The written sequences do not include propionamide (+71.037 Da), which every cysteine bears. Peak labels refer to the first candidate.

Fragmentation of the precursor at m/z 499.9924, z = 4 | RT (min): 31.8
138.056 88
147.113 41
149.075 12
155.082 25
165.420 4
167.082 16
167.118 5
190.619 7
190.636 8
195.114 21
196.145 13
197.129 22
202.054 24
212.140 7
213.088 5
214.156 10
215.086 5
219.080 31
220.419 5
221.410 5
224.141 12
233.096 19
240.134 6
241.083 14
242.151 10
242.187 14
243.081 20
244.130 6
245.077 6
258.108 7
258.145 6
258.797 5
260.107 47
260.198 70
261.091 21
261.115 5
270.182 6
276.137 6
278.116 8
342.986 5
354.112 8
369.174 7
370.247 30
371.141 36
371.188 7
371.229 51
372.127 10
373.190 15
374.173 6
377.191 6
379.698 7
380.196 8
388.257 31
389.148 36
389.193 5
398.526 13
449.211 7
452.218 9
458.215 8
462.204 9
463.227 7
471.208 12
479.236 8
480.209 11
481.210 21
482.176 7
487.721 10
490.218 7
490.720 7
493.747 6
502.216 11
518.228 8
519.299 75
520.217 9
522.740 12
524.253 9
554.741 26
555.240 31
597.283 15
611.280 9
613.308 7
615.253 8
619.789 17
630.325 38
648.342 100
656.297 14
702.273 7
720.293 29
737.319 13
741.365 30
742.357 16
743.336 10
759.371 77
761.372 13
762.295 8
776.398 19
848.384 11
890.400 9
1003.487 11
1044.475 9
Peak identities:
- 147.113: y1
- 260.198: y2
- 388.257: y3
- 519.299: y4
- 648.342: y5
- 776.398: y6
- 219.080: b2
- 462.204: b4
- 720.293: b6
- 848.384: b7
- 490.218: b8(2+)
- 554.741: b9(2+)
- 611.280: b10(2+)
- 242.187: y2-18
- 370.247: y3-18
- 371.229: y3-17
- 630.325: y5-18
- 759.371: y6-17
- 379.698: y6-18(2+)
- 380.196: y6-17(2+)
- 155.082: b2-64
- 656.297: b6-64
- 702.273: b6-18
- 481.210: b8-18(2+)
- 1044.475: b9-64
- 371.141: int. QEM-18
- 373.190: int. MQL
- 389.148: int. QEM
- 502.216: int. KDEE
- 518.228: int. EEKM
- 490.720: b8(2+)+i
- 555.240: b9(2+)+i
What it could be:
* AM[Oxidation]KDEEKMELQEMQLK, tentative, 50%
* AM[Oxidation]KDEEKMEIQEMQLK, tentative, 50%
These differ only by I and L, which have the same mass.

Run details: The sample analysed here came from Homo sapiens. Recorded for this sample: material: primary hepatic stellate cells; treatment: vehicle (PBS); time: 2 h; extract: anti-His tag co-immunoprecipitation. Protease used: trypsin. Which instrument and fragmentation? Orbitrap Fusion and HCD.